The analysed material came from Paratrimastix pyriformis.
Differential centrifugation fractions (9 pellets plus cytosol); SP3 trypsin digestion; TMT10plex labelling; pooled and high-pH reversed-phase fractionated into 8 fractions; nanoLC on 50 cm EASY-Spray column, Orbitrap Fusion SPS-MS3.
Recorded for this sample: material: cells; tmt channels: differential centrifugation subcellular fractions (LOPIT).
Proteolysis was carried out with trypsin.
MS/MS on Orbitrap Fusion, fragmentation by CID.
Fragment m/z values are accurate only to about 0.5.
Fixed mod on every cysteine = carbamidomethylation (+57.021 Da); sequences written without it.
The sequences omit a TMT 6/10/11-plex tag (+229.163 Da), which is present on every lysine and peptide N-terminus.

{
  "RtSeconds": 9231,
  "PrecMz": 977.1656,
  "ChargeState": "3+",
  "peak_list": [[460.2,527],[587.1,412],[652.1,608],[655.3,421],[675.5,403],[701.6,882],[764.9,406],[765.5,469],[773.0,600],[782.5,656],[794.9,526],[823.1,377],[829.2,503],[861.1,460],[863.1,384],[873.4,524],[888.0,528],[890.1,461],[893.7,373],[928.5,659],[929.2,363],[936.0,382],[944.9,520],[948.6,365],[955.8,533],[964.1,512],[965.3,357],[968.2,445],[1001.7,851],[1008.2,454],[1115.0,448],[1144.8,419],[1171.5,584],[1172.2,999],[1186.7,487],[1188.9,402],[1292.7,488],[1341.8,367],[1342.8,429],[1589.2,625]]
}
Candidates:
1. FYEIYENDADVGVQELNLQLTAR (0.90)
Error: +1.4 ppm
Matched intensity: 32%
Backbone bonds with an ion: 8 of 22
Protein: DNA mismatch repair protein Msh6 (PAPYR_8310, A0ABQ8UFL5)
Location: 168-190
Species: Paratrimastix pyriformis
Measured neutral mass: 2928.475 Da
Residues the ladder does not order: F1-I4, Y5-V11, G12-V13, Q14-E15, L16-N17, L20-T21, A22-R23
Fragment matches: y4+ 460.2 | y6+ 701.6 | y12+ 1341.8 | b4+ 782.5 | b11++ 794.9 | b13++ 873.4 | b15++ 1001.7 | b17++ 1115.0 | b18++ 1171.5 | b21++ 1342.8 | y8+ or y17++ 928.5